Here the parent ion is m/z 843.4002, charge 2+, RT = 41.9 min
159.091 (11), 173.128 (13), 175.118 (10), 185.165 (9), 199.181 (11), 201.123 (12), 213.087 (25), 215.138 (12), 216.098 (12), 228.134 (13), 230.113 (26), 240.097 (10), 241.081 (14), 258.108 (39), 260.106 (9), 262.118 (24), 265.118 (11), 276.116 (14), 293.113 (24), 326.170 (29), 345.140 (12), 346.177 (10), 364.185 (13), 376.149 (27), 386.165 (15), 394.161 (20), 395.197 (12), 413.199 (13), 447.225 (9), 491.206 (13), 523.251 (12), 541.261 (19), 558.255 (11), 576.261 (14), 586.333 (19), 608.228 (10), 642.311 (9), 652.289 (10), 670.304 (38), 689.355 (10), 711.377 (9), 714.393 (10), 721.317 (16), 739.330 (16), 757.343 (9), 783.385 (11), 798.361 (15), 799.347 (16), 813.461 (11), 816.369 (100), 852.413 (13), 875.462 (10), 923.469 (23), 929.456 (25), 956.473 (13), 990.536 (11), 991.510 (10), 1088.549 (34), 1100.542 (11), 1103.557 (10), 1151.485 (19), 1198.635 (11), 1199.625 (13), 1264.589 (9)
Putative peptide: YETLSYLPDLSQEQ, high
Modifications: none | Calculated monoisotopic mass: 1684.7832 Da | Mass error: +1.6 ppm | Bond coverage: 6 of 13 | Residues whose order the peaks leave open: Y1-E2, L4-Y6, P8-L10, S11-Q12, E13-Q14
Peak annotations: y2 at 276.116 | y4 at 491.206 | y7 at 816.369 | y8 at 929.456 | b2 at 293.113 | b3 at 394.161 | b6 at 757.343 | y2-H2O at 258.108 | y3-H2O at 386.165 | y7-H2O at 798.361 | y7-NH3 at 799.347 | b3-H2O at 376.149 | b5-H2O at 576.261 | b6-H2O at 739.330 | b7-H2O at 852.413 | b11-H2O at 1264.589 | a2 at 265.118 | int LPD at 326.170 | int SQE at 345.140 | int LSY-H2O at 346.177 | int LSY at 364.185 | int PDLSQ at 541.261 | int PDLSQE at 670.304

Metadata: Sample from Nicotiana benthamiana. Sample conditions: material: leaf; treatment: vehicle (DMSO). Digested with trypsin. How were the spectra acquired? On Q Exactive, using HCD.